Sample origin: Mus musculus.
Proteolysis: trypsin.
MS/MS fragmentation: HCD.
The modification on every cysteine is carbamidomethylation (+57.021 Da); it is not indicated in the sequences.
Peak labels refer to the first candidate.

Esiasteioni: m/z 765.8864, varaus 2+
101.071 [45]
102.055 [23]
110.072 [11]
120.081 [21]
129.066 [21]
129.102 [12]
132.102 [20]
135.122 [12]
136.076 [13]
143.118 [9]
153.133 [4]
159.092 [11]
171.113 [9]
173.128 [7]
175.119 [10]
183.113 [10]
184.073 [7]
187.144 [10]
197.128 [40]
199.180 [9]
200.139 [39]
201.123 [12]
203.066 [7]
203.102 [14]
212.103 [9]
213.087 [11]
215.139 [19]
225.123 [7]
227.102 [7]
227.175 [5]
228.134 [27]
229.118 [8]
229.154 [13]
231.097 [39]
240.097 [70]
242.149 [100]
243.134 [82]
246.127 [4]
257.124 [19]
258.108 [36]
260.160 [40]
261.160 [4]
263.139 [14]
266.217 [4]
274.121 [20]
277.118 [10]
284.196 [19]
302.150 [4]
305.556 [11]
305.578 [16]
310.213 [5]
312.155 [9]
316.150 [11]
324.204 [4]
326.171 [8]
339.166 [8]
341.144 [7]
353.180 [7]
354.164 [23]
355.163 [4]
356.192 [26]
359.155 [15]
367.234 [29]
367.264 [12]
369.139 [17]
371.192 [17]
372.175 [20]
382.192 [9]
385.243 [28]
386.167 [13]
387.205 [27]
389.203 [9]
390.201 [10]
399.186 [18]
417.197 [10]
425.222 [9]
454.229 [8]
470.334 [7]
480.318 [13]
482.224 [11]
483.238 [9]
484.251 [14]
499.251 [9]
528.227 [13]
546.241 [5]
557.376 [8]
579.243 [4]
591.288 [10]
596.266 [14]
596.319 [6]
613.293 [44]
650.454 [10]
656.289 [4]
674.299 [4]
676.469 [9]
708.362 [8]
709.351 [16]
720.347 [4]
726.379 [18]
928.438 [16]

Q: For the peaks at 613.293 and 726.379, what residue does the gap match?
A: With a residue mass of 113.084, leucine or isoleucine (L/I) matches the gap of 113.086.

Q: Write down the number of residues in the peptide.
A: 13 residues.

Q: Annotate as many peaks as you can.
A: 132.10 is y1; 260.16 is y2; 389.20 is y3; 228.13 is b2; 356.19 is b3; 484.25 is b4; 613.29 is b5; 726.38 is b6; 928.44 is b8; 242.15 is y2-18; 243.13 is y2-17; 371.19 is y3-18; 372.18 is y3-17; 339.17 is b3-17; 596.27 is b5-17; 708.36 is b6-18; 709.35 is b6-17; 200.14 is a2; 316.15 is int(ISD); 341.14 is int(TEQ-18); 359.16 is int(TEQ); 386.17 is int(QQE); 417.20 is int(SDLT); 499.25 is int(LQQE); 101.07 is immonium Q; 102.06 is immonium E

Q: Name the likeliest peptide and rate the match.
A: NLQQEISDLTEQI 0.99

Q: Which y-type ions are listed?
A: y1, y2 and y3.

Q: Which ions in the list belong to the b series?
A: b2, b3, b4, b5, b6 and b8.

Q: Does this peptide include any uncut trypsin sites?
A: No site was missed.